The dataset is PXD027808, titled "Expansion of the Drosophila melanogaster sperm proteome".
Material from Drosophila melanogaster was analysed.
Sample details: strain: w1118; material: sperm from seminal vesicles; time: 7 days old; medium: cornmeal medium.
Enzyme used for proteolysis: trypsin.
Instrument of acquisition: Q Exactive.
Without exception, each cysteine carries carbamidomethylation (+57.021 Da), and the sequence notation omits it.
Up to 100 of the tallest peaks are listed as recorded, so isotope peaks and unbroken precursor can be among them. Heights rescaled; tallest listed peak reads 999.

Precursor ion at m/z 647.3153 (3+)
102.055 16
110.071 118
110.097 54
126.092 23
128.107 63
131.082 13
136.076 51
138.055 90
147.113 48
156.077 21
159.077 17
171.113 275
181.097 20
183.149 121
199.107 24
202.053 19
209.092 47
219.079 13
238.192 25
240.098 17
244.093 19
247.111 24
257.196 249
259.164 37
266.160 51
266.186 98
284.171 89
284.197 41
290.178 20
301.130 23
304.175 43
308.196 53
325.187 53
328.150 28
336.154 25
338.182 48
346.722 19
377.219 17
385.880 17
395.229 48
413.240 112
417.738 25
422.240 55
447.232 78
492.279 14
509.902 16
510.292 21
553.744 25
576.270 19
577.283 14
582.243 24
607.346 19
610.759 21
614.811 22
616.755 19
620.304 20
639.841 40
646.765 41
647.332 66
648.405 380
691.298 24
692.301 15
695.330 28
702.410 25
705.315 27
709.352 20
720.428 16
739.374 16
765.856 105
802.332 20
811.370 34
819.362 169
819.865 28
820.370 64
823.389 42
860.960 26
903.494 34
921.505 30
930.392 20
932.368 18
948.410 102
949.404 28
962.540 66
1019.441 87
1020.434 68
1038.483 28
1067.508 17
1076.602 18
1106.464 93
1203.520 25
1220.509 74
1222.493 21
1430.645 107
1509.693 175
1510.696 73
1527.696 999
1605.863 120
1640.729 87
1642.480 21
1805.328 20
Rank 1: [Acetyl]-LKEPPINSAENEEYHK
P(correct): 90%
Theoretical neutral mass: 1938.9323 Da
Share of listed intensity explained: 55%
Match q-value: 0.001
Order not fixed by the main ion series: L1-K2
Fragment assignments: [(147.113, "y1"), (284.171, "y2"), (447.232, "y3"), (576.270, "y4"), (705.315, "y5"), (819.362, "y6"), (948.410, "y7"), (1019.441, "y8"), (1106.464, "y9"), (553.744, "y9++"), (1220.509, "y10"), (610.759, "y10++"), (1430.645, "y12"), (1527.696, "y13"), (284.197, "b2"), (413.240, "b3"), (510.292, "b4"), (607.346, "b5"), (304.175, "b5++"), (720.428, "b6"), (417.738, "b7++"), (921.505, "b8"), (266.160, "y2-H2O"), (802.332, "y6-NH3"), (930.392, "y7-H2O"), (1509.693, "y13-H2O"), (266.186, "b2-H2O"), (395.229, "b3-H2O"), (492.279, "b4-H2O"), (702.410, "b6-H2O"), (903.494, "b8-H2O"), (128.107, "a1"), (131.082, "internal SA-CO"), (159.077, "internal SA"), (244.093, "internal EN"), (301.130, "internal YH"), (308.196, "internal PPI"), (325.187, "internal PIN"), (422.240, "internal PPIN"), (102.055, "imm(E)"), (110.071, "imm(H)"), (136.076, "imm(Y)"), (820.370, "y6 iso1"), (1510.696, "y13-H2O iso1")]